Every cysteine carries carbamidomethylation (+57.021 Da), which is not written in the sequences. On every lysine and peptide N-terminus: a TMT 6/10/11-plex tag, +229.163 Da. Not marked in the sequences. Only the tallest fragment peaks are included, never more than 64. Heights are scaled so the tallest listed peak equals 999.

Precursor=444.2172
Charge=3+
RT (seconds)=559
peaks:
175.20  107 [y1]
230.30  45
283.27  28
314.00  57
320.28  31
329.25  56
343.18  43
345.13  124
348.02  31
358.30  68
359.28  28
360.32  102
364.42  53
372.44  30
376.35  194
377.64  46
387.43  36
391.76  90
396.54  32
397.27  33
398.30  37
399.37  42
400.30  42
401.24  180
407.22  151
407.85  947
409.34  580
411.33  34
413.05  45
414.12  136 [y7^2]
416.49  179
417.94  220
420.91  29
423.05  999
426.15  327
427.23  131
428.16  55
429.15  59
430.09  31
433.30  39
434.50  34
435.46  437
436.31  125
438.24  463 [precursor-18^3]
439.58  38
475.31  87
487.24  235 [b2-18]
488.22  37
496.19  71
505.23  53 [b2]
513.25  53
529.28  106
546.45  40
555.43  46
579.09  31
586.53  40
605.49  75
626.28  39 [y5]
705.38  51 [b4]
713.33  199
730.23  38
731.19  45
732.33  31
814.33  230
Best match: M(ox)QAEAQHDR
Probability correct: 0.95
PTMs: oxidation on M1
Monoisotopic mass: 1329.6298 Da
Mass error: -0.1 ppm
Intensity explained: 13%
Backbone bonds with an ion: 3 of 8
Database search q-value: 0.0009
From protein: Serine/threonine-protein kinase TAO1 (Taok1, Q5F2E8)
Stretches of unproven order: M1-Q2, A3-E4, A5-D8

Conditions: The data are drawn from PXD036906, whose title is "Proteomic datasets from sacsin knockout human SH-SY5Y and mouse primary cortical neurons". This one is from Mus musculus. The study asks how loss of sacsin, the protein mutated in the inherited cerebellar ataxia ARSACS, causes cellular deficits. Sacsin knockout and wild type human SH-SY5Y cells and mouse primary cortical neurons were profiled by proteome, phosphoproteome, kinome and surfaceome analyses. The single run here is a TMT-multiplexed primary neuron proteome search result that combines both genotypes. Proteins were digested with trypsin. Which fragmentation method? CID. Expect fragment mass errors of up to 0.5 m/z.